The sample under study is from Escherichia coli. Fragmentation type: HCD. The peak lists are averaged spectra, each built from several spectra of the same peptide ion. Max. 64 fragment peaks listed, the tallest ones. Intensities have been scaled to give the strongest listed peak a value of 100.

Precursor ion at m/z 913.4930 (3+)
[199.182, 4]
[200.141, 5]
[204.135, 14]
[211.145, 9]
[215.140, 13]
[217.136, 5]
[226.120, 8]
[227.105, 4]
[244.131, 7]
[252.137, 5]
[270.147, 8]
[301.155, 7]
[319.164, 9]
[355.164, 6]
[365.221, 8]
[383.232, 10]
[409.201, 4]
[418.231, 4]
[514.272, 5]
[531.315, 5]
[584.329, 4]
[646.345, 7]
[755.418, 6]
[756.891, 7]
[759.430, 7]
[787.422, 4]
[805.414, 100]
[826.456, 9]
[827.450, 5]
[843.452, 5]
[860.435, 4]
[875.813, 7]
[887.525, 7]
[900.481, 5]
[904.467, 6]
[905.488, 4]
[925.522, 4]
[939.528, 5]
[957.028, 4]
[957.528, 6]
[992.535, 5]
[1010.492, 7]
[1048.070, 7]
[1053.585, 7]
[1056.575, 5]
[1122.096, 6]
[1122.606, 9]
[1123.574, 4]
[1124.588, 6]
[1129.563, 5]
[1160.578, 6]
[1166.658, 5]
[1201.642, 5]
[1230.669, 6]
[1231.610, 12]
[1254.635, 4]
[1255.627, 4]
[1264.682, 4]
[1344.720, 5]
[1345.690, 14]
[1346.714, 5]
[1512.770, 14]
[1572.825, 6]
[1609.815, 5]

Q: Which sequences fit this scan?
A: IPATLMQALNLNIDDEVKIDLVDGK (99%)

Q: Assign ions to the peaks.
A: 204.135 [y2+] | 319.164 [y3+] | 418.231 [y4+] | 531.315 [y5+] | 646.345 [y6+] | 759.430 [y7+] | 887.525 [y8+] | 1230.669 [y11+] | 1345.690 [y12+] | 1572.825 [y14+] | 843.452 [y15++] | 900.481 [y16++] | 957.028 [y17++] | 992.535 [y18++] | 1056.575 [y19++] | 1122.096 [y20++] | 1264.682 [y23++] | 875.813 [y24+++] | 211.145 [b2+] | 383.232 [b4+] | 755.418 [b7+] | 826.456 [b8+] | 1053.585 [b10+] | 1166.658 [b11+] | 301.155 [y3-H2O+] | 1048.070 [y19-NH3++] | 365.221 [b4-H2O+] | 252.137 [internal PAT-H2O] | 270.147 [internal PAT] | 514.272 [internal PATLM] | 827.450 [b8+ iso1] | 957.528 [y17++ iso1] | 1122.606 [y20++ iso1] | 1346.714 [y12+ iso1]